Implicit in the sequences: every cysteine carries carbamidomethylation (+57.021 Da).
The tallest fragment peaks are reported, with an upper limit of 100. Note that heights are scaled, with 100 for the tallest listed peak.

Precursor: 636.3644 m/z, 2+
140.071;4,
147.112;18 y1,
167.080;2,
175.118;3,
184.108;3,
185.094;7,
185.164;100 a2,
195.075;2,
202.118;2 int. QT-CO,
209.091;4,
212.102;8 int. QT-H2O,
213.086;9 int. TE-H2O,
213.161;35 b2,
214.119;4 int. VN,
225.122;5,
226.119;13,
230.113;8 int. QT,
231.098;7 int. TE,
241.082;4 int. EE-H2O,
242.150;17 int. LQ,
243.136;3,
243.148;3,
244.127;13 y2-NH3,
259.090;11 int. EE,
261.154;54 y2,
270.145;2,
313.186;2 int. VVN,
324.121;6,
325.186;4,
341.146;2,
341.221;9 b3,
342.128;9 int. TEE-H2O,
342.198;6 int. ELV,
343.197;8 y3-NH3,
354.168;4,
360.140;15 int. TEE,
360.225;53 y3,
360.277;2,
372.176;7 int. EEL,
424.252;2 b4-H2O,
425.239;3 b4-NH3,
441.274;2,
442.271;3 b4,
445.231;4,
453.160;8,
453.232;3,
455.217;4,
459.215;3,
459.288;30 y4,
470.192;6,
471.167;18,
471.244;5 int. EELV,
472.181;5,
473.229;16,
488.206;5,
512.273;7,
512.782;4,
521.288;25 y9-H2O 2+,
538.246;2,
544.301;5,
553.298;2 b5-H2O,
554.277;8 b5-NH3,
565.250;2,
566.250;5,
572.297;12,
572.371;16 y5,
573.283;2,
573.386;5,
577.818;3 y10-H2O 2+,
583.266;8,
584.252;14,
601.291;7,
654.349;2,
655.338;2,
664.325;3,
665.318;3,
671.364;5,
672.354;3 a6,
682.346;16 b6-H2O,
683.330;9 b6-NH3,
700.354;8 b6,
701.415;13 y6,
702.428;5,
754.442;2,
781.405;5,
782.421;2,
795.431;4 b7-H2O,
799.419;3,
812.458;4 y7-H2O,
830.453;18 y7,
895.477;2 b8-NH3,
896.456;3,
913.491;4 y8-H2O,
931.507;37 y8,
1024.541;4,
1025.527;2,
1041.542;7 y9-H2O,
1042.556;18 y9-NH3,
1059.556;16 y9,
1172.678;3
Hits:
1. VLQTEELVVNK, probability 0.99
Modified residues: none | Intensity explained: 71% | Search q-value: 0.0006 | From protein: Semenogelin-2 (SEMG2, Q02383) | Location: 195-205 | Taxon: Homo sapiens | Observed mass: 1270.714 Da | Termini: one end was not made by the enzyme | Order taken from the database: V1-L2

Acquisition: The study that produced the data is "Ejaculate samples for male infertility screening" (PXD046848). Source organism: Homo sapiens. Conditions of this sample: material: spermatozoa; clinical group: healthy normozoospermic fertile. Protease for the digest: trypsin. Instrument | Q Exactive HF.